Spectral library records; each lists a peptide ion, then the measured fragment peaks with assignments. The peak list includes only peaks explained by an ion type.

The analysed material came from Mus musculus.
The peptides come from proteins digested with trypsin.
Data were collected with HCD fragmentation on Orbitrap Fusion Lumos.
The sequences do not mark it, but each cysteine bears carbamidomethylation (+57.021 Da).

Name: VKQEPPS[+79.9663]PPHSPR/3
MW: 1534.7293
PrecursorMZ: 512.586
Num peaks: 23
175.120 11 y1
228.172 31 b2
240.099 9 internal QE-H2O
258.109 13 internal QE
272.173 11 y2
345.690 30 y6^2+
356.232 16 b3
359.206 14 y3
362.114 9 internal PPS[+79.9663]
380.201 68 y7-H3PO4^2+
428.727 14 y8-H3PO4^2+
477.254 98 y9-H3PO4^2+
479.927 77 p-H3PO4^3+
485.271 14 b4
496.266 17 y4
526.244 100 y9^2+
581.764 9 y10-H2O^2+
593.320 33 y5
605.806 16 y11-H3PO4^2+
646.286 13 y11-NH3^2+
690.373 35 y6
856.447 17 y8-H3PO4
953.499 15 y9-H3PO4
Confidence: almost certain, 99%